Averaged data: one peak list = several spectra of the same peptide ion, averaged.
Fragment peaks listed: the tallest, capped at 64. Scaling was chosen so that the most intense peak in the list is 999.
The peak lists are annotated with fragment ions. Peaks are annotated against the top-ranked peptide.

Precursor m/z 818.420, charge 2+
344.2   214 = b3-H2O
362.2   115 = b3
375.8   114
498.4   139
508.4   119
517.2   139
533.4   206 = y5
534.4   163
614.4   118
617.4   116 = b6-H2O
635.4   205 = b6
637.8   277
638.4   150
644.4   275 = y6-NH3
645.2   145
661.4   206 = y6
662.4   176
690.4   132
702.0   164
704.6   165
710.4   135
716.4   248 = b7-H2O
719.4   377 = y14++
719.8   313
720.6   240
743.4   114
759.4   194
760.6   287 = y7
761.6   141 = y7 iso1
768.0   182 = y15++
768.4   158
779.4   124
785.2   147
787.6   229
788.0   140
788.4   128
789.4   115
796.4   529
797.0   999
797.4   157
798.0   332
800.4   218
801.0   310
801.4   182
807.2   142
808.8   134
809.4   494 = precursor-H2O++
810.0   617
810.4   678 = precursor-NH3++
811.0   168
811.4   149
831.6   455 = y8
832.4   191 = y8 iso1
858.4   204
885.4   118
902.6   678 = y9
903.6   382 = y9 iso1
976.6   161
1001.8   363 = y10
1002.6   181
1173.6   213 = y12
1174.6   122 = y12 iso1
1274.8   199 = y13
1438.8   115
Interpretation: TPYTGDVAAVQNSGKK
Confidence: 99%
Modifications: none
Molecular formula: C70H114N20O25
Monoisotopic mass: 1634.8264 Da
Cleavages seen: 10 of 15

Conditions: Species: Danio rerio. The fragments were produced by CID. Expect fragment mass errors of up to 0.5 m/z.